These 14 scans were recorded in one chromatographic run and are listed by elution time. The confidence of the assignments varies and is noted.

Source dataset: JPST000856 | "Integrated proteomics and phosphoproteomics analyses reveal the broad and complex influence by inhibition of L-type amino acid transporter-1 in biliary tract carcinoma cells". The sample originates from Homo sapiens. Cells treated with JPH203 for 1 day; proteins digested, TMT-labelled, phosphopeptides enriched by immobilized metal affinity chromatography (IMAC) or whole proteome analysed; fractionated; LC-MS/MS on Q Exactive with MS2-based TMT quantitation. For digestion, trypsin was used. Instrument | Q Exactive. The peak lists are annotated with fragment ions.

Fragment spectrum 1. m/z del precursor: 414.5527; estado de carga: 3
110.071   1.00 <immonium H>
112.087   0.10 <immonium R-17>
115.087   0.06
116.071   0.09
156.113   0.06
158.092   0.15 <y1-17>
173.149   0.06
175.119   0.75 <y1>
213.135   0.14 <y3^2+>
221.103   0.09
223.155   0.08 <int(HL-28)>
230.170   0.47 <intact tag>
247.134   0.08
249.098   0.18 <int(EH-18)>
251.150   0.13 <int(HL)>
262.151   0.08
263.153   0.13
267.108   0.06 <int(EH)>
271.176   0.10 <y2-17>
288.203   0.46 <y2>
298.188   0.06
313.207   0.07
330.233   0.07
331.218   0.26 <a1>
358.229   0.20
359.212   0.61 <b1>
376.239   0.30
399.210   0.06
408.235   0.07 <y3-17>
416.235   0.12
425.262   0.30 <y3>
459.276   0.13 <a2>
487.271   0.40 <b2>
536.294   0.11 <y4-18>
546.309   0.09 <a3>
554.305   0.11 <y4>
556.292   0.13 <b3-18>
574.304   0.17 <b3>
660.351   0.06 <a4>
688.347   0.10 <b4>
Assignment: [TMT6plex]-Q[Deamidated]QSNEHLR
Probability: 0.55
Other candidates: [TMT6plex]-QQ[Deamidated]SNEHLR, probability 0.45
The site of the modification is ambiguous.

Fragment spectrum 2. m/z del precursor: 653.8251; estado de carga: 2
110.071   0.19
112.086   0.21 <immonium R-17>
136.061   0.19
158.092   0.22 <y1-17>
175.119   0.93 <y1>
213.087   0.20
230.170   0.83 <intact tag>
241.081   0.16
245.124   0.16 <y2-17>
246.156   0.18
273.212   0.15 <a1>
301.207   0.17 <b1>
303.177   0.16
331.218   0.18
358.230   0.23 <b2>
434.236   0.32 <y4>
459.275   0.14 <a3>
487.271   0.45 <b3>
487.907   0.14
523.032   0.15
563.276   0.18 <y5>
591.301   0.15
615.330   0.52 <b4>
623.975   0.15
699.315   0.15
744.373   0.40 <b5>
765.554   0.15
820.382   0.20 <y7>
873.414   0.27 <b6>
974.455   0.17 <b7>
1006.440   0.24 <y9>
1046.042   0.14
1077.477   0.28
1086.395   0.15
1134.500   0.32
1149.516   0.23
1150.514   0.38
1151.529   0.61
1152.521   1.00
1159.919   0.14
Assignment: [TMT6plex]-AGEQQ[Deamidated]ETASR
Probability: 0.98
Molecular formula: C49[13C]4H88N15[15N]O22; Mass error: -0.5 ppm; Residues the ladder does not order: A8-S9

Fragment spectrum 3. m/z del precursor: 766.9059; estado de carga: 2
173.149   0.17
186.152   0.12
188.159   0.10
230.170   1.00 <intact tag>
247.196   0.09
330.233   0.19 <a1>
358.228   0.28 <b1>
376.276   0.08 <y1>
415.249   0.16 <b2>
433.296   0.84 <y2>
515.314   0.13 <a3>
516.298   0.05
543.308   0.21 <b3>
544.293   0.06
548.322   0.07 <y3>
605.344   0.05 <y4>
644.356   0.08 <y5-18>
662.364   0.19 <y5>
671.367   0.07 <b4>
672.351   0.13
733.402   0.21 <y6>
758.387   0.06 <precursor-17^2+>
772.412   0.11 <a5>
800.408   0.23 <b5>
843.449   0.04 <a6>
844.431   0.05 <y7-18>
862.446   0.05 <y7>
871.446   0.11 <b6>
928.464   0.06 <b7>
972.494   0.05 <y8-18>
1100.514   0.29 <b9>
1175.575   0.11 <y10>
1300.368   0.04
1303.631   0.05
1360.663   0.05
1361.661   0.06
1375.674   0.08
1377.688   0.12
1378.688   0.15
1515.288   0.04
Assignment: [TMT6plex]-QGQQQ[Deamidated]AGGDGK[TMT6plex]
Probability: 0.40
Other candidates: [TMT6plex]-QGQQ[Deamidated]QAGGDGK[TMT6plex], probability 0.30; [TMT6plex]-QGQ[Deamidated]QQAGGDGK[TMT6plex], probability 0.30
The site of the modification is ambiguous.

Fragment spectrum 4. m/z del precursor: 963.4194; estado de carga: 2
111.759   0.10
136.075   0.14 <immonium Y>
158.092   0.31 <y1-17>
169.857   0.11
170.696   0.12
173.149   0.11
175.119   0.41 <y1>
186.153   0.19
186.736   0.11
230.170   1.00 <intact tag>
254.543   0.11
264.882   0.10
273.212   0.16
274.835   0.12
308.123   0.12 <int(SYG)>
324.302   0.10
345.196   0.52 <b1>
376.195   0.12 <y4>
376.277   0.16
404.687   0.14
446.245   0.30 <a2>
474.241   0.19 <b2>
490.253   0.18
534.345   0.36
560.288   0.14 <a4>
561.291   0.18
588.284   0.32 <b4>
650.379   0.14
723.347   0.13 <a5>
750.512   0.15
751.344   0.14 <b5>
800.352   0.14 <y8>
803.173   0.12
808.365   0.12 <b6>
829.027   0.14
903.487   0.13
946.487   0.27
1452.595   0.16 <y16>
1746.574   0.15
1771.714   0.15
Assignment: [TMT6plex]-N[Deamidated]Q[Deamidated]GGYGGSSSSSSYGSGR
Probability: 0.90
Molecular formula: C74[13C]4H117N22[15N]O34; Mass error: +0.2 ppm; Residues the ladder does not order: G7-S10, S11-Y14, G15-G17

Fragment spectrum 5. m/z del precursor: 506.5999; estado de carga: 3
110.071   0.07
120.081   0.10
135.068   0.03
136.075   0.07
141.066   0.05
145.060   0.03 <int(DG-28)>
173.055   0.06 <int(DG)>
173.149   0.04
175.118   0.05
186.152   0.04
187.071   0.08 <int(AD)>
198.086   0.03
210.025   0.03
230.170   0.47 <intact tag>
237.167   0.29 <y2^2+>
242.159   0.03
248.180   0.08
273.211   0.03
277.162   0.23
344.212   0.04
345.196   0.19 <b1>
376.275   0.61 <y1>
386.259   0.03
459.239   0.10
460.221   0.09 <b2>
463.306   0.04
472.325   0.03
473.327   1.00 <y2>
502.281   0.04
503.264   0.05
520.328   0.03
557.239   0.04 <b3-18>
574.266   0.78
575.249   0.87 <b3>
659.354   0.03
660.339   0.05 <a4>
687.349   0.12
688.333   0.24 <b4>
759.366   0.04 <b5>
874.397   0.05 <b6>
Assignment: [TMT6plex]-N[Deamidated]DDIADGNPK[TMT6plex]
Probability: 0.98
Molecular formula: C58[13C]8H106N14[15N]2O24; Mass error: +0.2 ppm; Residues the ladder does not order: G7-N8

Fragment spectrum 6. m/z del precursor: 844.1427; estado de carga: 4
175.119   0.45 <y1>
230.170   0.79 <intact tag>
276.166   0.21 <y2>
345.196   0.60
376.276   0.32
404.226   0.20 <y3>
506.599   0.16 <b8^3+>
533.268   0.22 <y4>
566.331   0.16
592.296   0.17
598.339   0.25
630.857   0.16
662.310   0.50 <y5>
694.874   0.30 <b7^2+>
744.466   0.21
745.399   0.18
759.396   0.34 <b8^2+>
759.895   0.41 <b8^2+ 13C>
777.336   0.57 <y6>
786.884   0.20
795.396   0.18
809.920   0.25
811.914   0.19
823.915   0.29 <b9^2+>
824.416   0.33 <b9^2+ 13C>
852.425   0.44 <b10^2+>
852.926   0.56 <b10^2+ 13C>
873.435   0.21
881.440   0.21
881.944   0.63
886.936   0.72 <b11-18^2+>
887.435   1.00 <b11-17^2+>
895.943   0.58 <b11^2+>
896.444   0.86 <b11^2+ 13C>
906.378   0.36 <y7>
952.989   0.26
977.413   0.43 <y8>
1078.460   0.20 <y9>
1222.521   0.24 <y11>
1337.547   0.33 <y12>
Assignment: [TMT6plex]-K[TMT6plex]REEEEEEEGSIMN[Deamidated]GSTAEDEEQTR picked at isotope +2
Probability: 0.90
Molecular formula: C129[13C]8H221N35[15N]2O59S; Residues the ladder does not order: K1-E7, I12-M13, G15-S16

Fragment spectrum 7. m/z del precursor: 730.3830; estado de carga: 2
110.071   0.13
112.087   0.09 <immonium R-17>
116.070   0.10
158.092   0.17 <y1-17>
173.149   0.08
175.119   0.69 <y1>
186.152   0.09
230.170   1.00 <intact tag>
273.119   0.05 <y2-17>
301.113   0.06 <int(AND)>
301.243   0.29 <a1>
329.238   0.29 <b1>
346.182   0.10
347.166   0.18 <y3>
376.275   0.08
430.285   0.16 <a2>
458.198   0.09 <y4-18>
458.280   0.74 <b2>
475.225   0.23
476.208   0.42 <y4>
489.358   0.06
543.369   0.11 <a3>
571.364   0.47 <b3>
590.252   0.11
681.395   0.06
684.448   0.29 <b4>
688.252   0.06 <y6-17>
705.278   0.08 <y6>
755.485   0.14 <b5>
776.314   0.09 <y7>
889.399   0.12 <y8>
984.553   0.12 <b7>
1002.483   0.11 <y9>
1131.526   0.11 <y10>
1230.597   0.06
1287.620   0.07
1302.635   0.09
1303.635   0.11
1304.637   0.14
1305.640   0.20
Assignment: [TMT6plex]-VEIIANDQ[Deamidated]GN[Deamidated]R
Probability: 0.60
Other candidates: [TMT6plex]-VEILANDQ[Deamidated]GN[Deamidated]R, probability 0.30; [TMT6plex]-VEIIAN[Deamidated]DQGN[Deamidated]R, probability 0.05

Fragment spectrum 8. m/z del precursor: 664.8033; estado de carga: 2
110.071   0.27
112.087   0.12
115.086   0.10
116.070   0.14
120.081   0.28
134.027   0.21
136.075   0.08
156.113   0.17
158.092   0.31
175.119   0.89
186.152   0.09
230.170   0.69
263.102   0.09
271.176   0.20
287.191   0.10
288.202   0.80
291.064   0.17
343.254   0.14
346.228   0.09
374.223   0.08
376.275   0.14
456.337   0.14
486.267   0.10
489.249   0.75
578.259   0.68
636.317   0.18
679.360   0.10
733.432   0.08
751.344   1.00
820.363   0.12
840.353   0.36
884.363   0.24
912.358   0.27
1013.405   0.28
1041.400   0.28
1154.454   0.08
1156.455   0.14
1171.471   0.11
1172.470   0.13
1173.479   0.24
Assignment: unassigned

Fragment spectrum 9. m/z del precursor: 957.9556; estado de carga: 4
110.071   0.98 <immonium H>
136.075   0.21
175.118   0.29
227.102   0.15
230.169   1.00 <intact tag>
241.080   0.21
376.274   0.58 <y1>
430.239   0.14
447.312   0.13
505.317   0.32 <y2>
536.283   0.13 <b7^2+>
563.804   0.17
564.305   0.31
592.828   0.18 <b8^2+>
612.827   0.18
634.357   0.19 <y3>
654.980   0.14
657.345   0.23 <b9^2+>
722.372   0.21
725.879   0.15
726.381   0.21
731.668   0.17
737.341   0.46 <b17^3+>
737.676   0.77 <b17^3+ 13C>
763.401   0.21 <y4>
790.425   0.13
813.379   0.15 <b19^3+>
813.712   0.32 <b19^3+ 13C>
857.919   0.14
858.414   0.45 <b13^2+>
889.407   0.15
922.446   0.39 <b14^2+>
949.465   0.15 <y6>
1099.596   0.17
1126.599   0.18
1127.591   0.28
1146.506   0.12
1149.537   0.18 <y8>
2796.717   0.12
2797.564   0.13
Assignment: [TMT6plex]-VAQREEELEETGN[Deamidated]QHNDVEIEEAGEEEEK[TMT6plex]
Probability: 0.65
Other candidates: [TMT6plex]-VAQREEELEETGNQ[Deamidated]HNDVEIEEAGEEEEK[TMT6plex], probability 0.15
The site of the modification is ambiguous.

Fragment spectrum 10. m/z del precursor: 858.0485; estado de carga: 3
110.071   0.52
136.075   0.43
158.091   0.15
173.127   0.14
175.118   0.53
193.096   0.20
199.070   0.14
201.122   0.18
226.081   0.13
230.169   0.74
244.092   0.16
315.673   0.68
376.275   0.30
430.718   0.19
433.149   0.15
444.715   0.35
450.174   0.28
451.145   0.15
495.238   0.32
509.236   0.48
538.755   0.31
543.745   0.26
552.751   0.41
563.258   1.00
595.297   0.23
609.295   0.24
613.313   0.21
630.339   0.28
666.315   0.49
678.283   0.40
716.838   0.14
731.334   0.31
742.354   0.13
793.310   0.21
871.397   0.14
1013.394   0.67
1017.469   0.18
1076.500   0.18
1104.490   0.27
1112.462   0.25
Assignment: unidentified

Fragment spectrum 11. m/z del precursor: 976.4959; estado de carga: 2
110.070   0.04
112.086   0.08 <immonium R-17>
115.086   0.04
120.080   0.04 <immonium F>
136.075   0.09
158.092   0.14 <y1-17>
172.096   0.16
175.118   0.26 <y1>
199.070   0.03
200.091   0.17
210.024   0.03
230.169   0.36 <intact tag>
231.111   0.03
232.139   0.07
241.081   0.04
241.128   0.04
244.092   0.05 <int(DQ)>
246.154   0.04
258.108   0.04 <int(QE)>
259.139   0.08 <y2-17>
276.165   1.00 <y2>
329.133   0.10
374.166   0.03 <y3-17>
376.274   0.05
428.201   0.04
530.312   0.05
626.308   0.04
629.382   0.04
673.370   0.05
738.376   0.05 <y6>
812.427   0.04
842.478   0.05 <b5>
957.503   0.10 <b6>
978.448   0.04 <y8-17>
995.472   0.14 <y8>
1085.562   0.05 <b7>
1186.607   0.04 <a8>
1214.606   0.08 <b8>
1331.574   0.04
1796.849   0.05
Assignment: [TMT6plex]-VEVGK[Succinyl]DQEFTVDTR
Probability: 0.40

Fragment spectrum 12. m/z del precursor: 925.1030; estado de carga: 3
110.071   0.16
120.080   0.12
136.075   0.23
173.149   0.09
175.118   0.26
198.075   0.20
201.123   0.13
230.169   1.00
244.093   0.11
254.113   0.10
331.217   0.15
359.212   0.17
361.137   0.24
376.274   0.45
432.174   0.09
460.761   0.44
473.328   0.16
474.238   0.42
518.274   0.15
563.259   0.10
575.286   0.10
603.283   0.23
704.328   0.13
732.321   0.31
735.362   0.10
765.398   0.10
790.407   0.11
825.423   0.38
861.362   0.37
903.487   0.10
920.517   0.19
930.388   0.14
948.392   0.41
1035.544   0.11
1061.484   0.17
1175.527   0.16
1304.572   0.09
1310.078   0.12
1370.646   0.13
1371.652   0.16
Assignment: none found

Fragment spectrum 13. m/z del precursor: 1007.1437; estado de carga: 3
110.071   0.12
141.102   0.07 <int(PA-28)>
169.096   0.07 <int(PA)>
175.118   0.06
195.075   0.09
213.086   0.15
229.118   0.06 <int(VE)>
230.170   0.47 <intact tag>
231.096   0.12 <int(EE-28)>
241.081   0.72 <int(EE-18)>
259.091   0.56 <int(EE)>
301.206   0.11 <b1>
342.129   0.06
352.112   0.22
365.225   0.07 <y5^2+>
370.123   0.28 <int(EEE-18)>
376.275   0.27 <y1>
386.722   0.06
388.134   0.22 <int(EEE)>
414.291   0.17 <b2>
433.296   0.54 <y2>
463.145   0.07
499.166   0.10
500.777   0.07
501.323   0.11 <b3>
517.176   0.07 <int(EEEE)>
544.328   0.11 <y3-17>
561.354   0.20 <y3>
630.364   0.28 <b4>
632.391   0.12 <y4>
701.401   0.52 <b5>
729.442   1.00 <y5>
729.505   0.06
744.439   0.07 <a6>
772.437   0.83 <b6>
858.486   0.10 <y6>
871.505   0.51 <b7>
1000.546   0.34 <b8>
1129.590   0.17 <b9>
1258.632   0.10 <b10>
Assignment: [TMT6plex]-ALSQ[Deamidated]AAVEEEEEEEEEEEPAQGK[TMT6plex]
Probability: 0.99
Molecular formula: C120[13C]8H201N27[15N]2O54; Mass error: +0.3 ppm; Residues the ladder does not order: none

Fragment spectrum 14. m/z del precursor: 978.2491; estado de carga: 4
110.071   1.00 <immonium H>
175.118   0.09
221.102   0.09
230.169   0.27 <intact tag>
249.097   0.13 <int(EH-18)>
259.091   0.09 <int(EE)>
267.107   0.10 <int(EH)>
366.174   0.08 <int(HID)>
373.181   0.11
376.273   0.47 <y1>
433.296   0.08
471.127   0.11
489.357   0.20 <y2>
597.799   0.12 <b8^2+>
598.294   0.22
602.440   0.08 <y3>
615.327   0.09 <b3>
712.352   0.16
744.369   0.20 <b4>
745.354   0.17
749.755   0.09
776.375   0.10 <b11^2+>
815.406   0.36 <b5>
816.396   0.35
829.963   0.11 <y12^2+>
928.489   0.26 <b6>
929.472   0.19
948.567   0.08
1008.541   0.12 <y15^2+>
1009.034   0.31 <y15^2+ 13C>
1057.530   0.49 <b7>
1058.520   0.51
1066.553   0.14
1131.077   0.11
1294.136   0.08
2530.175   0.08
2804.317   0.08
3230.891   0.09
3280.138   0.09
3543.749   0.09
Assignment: [TMT6plex]-EQQEAIEHIDEVQN[Deamidated]EIDRLNEQASEEILK[TMT6plex] picked at isotope +1
Probability: 0.70
Other candidates: [TMT6plex]-EQQEAIEHIDEVQN[Deamidated]EIDRLN[Deamidated]EQASEEILK[TMT6plex], probability 0.05
Either deamidation, or the instrument picked a heavier isotope.